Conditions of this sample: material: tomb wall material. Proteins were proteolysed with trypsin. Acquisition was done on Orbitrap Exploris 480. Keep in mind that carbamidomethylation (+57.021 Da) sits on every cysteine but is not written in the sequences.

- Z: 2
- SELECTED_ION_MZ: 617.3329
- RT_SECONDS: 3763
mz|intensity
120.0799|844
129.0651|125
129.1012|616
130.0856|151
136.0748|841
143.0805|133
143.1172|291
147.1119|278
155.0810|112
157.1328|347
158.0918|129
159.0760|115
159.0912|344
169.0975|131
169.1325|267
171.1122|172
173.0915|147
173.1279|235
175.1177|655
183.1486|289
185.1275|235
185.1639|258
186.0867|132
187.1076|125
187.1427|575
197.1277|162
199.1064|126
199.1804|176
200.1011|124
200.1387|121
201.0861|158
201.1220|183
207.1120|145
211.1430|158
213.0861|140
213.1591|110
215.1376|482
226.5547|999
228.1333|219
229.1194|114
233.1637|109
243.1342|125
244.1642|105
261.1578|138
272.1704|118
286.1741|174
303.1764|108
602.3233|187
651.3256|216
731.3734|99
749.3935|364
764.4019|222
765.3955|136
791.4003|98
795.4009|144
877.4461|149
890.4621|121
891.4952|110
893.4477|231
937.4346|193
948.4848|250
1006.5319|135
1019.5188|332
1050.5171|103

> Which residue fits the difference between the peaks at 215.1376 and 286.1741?
The separation is 71.0365, consistent with alanine (A) at residue mass 71.0371.

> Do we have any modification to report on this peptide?
Nope.

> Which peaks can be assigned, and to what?
y_1 at 175.12, y_5 at 602.32, y_6 at 749.39, y_7 at 877.45, y_8 at 948.48, y_9 at 1019.52, b_2 at 215.14, b_3 at 286.17, y_1-NH3 at 158.09, y_6-H2O at 731.37, b_2-H2O at 197.13, a_2 at 187.14, immonium F at 120.08

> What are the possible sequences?
TLAAQFANELR
Confidence: almost certain, 98%

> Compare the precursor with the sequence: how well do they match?
Error in ppm: -0.1 (calculated m/z 617.3329).

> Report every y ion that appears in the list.
y1, y5, y6, y7, y8 and y9.

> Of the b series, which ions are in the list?
b2 and b3.

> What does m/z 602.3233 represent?
The ion y_5 gives the peak at m/z 602.3233; it corresponds to the last 5 residues (ANELR), charge 1+.